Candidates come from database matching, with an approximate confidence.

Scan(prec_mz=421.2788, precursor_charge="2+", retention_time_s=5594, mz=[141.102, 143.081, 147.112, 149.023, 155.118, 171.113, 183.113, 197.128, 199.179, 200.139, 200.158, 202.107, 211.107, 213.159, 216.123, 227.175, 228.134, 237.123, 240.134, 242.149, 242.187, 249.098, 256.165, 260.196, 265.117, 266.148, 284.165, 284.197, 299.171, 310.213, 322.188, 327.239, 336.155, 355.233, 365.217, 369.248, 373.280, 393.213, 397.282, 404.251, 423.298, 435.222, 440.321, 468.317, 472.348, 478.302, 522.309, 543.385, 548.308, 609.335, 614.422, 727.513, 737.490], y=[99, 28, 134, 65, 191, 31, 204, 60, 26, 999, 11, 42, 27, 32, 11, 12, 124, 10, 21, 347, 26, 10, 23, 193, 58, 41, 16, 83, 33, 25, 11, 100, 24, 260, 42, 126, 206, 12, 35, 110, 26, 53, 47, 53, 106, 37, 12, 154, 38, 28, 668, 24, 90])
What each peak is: 200.139 (a2), 614.422 (y6), 242.149 (internal AAV), 355.233 (internal IAAV), 373.280 (y3), 260.196 (y2), 543.385 (y5), 147.112 (y1), 228.134 (b2), 472.348 (y4), 284.197 (internal AVL), 397.282 (internal AVLL), 299.171 (b3), 213.159 (internal VL), 171.113 (internal AV), 143.081 (internal AA), 211.107 (b2-NH3), 199.179 (internal LL-CO), 242.187 (y2-H2O), 256.165 (internal IAA), 227.175 (internal LL)
Proposed peptide: NIAAVLLK
Posterior probability: 99%
PTMs: none
Calculated mass: 840.5433 Da
Precursor error: -0.3 ppm
Matched intensity: 68%
Cleavages seen: 6 of 7
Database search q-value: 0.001
Residues whose order the peaks leave open: N1-I2

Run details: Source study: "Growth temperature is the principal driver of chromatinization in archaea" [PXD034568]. The protease here was trypsin. For these measurements the instrument was Q Exactive and fragmentation was done by HCD.